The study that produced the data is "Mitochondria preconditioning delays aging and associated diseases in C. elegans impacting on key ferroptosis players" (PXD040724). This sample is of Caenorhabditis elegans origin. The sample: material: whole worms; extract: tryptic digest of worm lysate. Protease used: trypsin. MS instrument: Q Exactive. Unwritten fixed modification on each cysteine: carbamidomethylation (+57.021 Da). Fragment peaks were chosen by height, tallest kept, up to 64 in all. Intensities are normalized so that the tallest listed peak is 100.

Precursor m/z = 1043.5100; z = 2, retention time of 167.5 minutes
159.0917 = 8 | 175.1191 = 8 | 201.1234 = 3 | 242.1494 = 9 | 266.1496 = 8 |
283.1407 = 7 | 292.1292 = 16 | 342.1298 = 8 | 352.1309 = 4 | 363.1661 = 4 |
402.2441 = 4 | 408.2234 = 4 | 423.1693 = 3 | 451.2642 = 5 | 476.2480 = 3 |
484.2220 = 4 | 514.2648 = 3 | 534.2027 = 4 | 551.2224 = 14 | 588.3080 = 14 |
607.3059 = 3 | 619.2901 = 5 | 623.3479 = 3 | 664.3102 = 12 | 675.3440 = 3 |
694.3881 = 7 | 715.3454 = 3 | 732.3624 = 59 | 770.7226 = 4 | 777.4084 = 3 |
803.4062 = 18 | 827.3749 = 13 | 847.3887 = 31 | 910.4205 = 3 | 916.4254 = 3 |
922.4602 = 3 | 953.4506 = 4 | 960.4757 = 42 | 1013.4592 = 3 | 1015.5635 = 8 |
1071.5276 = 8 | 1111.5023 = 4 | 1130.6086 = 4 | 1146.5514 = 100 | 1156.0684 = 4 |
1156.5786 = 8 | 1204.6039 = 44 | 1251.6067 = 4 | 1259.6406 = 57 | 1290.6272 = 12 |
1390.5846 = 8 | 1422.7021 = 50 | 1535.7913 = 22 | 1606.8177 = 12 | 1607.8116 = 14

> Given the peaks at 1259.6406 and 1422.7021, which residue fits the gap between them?
Taking the difference yields 163.0615, in agreement with tyrosine (Y), residue mass 163.0633.

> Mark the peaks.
[(159.0917, "imm. W"), (175.1191, "y(1)"), (292.1292, "internal-YQ"), (352.1309, "b(3)"), (363.1661, "internal-YQA"), (402.2441, "y(3)"), (423.1693, "internal-MYQ"), (476.2480, "internal-YQAL"), (514.2648, "y(4)-NH3"), (534.2027, "b(5)-NH3"), (551.2224, "b(5)"), (588.3080, "y(5)"), (664.3102, "b(6)"), (675.3440, "y(6)"), (715.3454, "y(7)-NH3"), (732.3624, "y(7)"), (827.3749, "b(7)"), (847.3887, "y(8)"), (922.4602, "b(8)-H2O"), (960.4757, "y(9)"), (1146.5514, "y(10)"), (1259.6406, "y(11)"), (1422.7021, "y(12)"), (1535.7913, "y(13)"), (1606.8177, "y(14)"), (1607.8116, "y(14) M+1")]

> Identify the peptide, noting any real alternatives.
GMYQALYIWIDGSGENIR 0.99

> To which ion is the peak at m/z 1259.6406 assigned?
The identity of the m/z 1259.6406 peak is y(11): the last 11 residues (IWIDGSGENIR), charge 1+.

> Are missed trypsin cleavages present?
No, none.